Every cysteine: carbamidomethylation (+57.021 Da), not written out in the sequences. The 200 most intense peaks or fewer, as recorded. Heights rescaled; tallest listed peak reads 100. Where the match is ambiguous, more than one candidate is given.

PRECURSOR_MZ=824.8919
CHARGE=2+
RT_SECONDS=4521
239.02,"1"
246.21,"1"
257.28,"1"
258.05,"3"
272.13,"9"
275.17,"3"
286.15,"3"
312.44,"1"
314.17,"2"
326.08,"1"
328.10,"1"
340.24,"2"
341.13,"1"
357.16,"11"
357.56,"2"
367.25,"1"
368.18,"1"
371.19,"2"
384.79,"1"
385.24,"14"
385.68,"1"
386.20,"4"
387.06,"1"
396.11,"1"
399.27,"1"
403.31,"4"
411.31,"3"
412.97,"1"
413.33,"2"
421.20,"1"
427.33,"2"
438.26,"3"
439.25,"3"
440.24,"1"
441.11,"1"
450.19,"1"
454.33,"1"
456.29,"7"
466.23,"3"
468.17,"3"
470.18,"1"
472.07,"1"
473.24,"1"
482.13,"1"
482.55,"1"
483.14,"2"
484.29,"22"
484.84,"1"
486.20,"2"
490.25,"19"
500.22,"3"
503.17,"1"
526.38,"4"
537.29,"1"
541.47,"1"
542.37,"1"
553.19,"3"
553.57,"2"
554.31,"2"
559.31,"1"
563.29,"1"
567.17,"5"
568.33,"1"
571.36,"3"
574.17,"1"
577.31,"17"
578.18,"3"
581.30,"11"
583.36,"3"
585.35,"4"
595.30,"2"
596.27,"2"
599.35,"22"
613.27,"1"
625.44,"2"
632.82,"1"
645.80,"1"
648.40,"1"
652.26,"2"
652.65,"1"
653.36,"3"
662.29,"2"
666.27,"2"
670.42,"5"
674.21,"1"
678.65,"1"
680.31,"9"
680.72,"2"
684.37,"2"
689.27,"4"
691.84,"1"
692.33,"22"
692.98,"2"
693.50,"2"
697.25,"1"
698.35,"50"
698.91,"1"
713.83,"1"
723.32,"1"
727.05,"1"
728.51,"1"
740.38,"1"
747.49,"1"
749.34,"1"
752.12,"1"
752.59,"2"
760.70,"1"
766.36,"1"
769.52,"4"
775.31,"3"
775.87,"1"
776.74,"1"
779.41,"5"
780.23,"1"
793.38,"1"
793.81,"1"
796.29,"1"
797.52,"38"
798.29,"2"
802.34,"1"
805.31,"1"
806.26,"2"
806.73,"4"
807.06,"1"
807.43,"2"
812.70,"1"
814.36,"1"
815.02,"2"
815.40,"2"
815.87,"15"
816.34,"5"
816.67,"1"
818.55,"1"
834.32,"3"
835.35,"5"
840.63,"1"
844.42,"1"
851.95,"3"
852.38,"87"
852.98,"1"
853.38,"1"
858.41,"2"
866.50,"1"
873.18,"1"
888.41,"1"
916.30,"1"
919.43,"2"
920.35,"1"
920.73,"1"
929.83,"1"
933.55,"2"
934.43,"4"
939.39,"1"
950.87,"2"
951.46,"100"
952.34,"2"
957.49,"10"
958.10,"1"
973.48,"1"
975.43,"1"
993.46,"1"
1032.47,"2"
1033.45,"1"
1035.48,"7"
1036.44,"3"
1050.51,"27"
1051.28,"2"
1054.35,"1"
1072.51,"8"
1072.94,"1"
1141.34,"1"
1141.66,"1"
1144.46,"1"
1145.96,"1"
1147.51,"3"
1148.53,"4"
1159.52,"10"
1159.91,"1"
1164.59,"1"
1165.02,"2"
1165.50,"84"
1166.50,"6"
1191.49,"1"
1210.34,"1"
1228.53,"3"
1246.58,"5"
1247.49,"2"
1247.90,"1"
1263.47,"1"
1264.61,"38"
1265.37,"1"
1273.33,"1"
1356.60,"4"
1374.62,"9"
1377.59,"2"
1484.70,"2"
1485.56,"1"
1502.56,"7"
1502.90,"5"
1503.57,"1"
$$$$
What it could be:
  VGDIVDVVCDSSQQK: 99%
Matched intensity: 74%
Bond coverage: 12 of 14
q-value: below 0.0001
Protein: 60S ribosomal protein L21 (AB1Y20_018162, A0AB34JQV8)
Protein's organism: Prymnesium parvum
Precursor neutral mass: 1647.769 Da
Stretches of unproven order: V1-D3
Matched peaks: 272.13: b3; 275.17: y2; 357.16: a4; 385.24: b4; 403.31: y3; 456.29: a5; 466.23: b5-H2O; 484.29: b5; 490.25: y4; 571.36: a6; 577.31: y5; 578.18: y5 isotope; 581.30: b6-H2O; 583.36: y10++; 599.35: b6; 670.42: a7; 680.31: b7-H2O or y12-H2O++; 692.33: y6; 698.35: b7; 769.52: a8; 779.41: b8-H2O; 780.23: b8-H2O isotope; 797.52: b8; 815.87: precursor-H2O++; 834.32: y7-H2O; 835.35: y7-NH3; 852.38: y7; 934.43: y8-NH3; 951.46: y8; 952.34: y8 isotope; 957.49: b9; 1050.51: y9; 1072.51: b10; 1147.51: y10-H2O; 1148.53: y10-NH3; 1159.52: b11; 1165.50: y10; 1166.50: y10 isotope; 1228.53: b12-H2O; 1264.61: y11; 1356.60: b13-H2O; 1374.62: b13; 1502.56: b14

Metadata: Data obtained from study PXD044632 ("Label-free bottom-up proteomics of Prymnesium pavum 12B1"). Organism(s): Prymnesium parvum. Recorded for this sample: strain: 12B1; material: lyophilized cell pellet; extract: tryptic peptides (urea/SDS lysate). Proteolytic enzyme: trypsin. Tandem mass spectra were obtained on Orbitrap Fusion by means of CID fragmentation. Fragment tolerance: 0.5 m/z.